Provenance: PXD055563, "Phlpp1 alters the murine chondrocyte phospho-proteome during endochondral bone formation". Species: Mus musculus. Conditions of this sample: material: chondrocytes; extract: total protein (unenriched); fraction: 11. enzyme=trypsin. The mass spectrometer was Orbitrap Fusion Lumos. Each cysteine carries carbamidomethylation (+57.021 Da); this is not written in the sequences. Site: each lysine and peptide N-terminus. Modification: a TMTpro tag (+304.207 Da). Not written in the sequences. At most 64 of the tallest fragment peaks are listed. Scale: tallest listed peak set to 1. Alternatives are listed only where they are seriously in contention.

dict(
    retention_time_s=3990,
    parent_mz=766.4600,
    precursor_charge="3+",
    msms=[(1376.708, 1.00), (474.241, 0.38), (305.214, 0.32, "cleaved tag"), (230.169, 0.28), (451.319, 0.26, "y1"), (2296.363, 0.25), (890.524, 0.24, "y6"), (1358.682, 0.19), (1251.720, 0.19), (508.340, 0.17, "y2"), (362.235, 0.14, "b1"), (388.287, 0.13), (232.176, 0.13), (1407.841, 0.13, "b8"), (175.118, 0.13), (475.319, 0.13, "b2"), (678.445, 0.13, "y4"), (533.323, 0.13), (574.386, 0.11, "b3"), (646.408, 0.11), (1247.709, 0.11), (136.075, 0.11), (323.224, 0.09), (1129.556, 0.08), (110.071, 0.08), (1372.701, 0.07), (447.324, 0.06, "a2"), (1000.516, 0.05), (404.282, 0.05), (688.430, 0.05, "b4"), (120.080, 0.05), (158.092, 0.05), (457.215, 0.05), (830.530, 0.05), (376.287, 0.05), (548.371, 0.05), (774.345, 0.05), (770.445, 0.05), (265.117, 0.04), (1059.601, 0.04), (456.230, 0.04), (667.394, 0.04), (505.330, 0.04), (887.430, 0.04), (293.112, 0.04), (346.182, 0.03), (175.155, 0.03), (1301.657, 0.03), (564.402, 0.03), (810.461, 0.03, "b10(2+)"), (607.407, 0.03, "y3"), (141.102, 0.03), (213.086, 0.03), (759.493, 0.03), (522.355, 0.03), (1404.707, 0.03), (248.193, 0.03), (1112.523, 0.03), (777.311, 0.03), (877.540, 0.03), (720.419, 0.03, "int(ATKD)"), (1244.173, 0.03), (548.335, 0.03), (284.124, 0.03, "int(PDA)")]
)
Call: GIVNATKDPDAVGK
Match confidence: 0.99
Formula: C83[13C]21H176N20[15N]6O30; Precursor error: +0.4 ppm; Backbone bonds with an ion: 9 of 13; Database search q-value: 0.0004; Protein's organism: Mus musculus